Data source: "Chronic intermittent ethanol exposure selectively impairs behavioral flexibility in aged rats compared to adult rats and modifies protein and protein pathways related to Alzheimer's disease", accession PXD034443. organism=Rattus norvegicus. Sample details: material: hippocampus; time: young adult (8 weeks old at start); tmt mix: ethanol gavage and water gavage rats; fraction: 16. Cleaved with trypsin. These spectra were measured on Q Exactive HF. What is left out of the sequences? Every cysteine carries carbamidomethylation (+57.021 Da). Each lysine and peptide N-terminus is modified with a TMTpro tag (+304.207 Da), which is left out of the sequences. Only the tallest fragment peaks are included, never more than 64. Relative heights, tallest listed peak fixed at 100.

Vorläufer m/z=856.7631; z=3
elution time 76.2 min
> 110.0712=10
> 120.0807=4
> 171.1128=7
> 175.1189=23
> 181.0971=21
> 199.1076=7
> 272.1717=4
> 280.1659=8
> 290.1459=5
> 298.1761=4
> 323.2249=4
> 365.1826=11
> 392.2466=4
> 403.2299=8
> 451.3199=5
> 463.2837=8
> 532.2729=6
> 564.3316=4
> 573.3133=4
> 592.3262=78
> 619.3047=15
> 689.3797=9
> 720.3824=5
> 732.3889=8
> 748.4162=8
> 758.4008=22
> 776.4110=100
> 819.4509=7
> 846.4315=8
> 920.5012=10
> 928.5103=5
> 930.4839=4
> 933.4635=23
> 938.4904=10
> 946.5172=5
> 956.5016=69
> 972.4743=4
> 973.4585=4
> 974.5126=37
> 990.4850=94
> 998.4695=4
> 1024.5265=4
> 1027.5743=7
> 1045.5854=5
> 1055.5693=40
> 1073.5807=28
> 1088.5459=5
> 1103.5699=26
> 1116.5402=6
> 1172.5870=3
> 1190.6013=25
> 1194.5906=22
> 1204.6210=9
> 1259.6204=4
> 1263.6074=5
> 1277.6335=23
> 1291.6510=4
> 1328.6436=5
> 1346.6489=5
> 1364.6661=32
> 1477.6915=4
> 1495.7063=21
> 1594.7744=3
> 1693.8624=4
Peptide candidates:
1. SAEPSPTVMSSSLGSNLSELDR (99%)
PTMs: only the fixed ones | Chemical formula: C100[13C]7H179N27[15N]2O41S | Precursor mass error: -1.4 ppm | Organism: Rattus norvegicus | Order taken from the database: P6-T7
Fragment matches: LG internal at 171.11 | y1 at 175.12 | PT-H2O internal at 181.10 | PT internal at 199.11 | PTV-H2O internal at 280.17 | y2 at 290.15 | PTV internal at 298.18 | b1 at 392.25 | y3 at 403.23 | b2 at 463.28 | y4 at 532.27 | a3 at 564.33 | b3 at 592.33 | y5 at 619.30 | b4 at 689.38 | y6 at 732.39 | a5 at 748.42 | b5-H2O at 758.40 | b5 at 776.41 | y7 at 846.43 | y8 at 933.46 | a7 at 946.52 | b7-H2O at 956.50 | y9-H2O at 972.47 | y9-NH3 at 973.46 | b7 at 974.51 | y9 at 990.49 | a8 at 1045.59 | b8-H2O at 1055.57 | b8 at 1073.58 | y10 at 1103.57 | y11-H2O at 1172.59 | y11 at 1190.60 | b9 at 1204.62 | y12-H2O at 1259.62 | y12 at 1277.63 | b10 at 1291.65 | y13-H2O at 1346.65 | y13 at 1364.67 | y14-H2O at 1477.69 | y14 at 1495.71 | y15 at 1594.77